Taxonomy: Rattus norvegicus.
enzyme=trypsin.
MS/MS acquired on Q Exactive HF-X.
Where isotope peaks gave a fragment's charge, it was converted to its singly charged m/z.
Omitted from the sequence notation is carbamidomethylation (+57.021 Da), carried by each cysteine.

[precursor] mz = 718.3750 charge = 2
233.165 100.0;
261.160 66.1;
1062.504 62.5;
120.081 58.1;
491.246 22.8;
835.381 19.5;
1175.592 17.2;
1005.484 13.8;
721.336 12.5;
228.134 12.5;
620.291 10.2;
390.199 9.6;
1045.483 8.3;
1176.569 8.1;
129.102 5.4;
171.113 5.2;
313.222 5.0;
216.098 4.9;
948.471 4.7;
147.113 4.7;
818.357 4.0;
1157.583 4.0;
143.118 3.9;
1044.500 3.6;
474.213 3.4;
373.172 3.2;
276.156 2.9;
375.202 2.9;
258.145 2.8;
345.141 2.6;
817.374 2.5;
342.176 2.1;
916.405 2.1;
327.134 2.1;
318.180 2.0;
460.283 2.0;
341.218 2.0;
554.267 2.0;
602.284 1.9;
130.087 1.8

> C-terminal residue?
K (lysine).

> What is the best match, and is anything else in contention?
LFIGGLNTETNEK (prob. 99%)

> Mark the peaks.
a2	233.165
b2	261.160
y10	1062.504
Imm-F	120.081
y4	491.246
y7	835.381
y11	1175.592
y9	1005.484
y6	721.336
LN internal	228.134
y5	620.291
y3	390.199
y10-NH3	1045.483
y1-H2O	129.102
IG internal	171.113
NT internal	216.098
y8	948.471
y1	147.113
y7-NH3	818.357
y11-H2O	1157.583
IG-CO internal	143.118
y10-H2O	1044.500
y3-NH3	373.172
y2	276.156
FIGG internal	375.202
y2-H2O	258.145
NTE internal	345.141
y7-H2O	817.374
GGLN internal	342.176
FIG internal	318.180
IGGL internal	341.218
y5-H2O	602.284
y1-NH3	130.087

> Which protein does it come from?
RNA-binding motif protein, X chromosome (Rbmx, Q4V898), residues 10 to 22 (not unique: other genes encoding it, 2).